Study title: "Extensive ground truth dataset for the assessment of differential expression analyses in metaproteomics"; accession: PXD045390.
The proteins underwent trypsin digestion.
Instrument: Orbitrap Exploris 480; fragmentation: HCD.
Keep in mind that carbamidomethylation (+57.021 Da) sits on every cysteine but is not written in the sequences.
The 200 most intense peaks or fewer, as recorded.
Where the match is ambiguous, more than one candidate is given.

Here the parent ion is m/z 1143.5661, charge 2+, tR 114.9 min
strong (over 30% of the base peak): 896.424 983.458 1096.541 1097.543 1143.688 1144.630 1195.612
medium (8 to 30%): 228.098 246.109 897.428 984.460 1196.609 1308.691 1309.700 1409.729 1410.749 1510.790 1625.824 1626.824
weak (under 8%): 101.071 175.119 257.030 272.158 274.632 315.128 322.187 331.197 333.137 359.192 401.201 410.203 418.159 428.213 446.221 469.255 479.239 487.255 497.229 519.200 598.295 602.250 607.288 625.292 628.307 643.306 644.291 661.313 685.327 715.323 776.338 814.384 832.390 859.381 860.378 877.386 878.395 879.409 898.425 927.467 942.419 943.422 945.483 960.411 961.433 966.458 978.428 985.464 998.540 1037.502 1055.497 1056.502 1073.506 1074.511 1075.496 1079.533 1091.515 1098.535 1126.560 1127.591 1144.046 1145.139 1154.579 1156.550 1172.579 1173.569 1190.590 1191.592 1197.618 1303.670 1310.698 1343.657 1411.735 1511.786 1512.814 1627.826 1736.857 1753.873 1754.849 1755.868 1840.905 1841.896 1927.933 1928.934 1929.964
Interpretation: SSALSSQDTTLVLSPNSEFFR
Conf.: 99%
Alternatives: nothing close
Molecular formula: C99H156N26O36
Monoisotopic mass: 2285.1176 Da
Bond coverage: 17 of 20
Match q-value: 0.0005
Neutral mass: 2285.118 Da
Peptide ends: one end was not made by the enzyme
Order not fixed by the main ion series: S1-A3, P15-N16
Peak labels:
101.07,Q immonium
175.12,y_1
228.10,b_3-18
246.11,b_3
272.16,SAL internal
322.19,y_2
331.20,a_4
359.19,b_4
418.16,SSQD internal
428.21,b_5-18
446.22,b_5
469.26,y_3
598.30,y_4
643.31,b_7-18
644.29,b_7-17
661.31,b_7
685.33,y_5
776.34,b_8
859.38,b_9-18
860.38,b_9-18 iso1
877.39,b_9
878.40,b_9 iso1
896.42,y_7
897.43,y_7 iso1
898.43,y_7 iso2
978.43,b_10
983.46,y_8
984.46,y_8 iso1
985.46,y_8 iso2
1073.51,b_11-18
1074.51,b_11-18 iso1
1091.52,b_11
1096.54,y_9
1097.54,y_9 iso1
1172.58,b_12-18
1190.59,b_12
1191.59,b_12 iso1
1195.61,y_10
1196.61,y_10 iso1
1197.62,y_10 iso2
1303.67,b_13
1308.69,y_11
1309.70,y_11 iso1
1310.70,y_11 iso2
1409.73,y_12
1510.79,y_13
1511.79,y_13 iso1
1625.82,y_14
1626.82,y_14 iso1
1627.83,y_14 iso2
1736.86,y_15-17
1753.87,y_15
1840.91,y_16
1841.90,y_16 iso1
1927.93,y_17
1928.93,y_17 iso1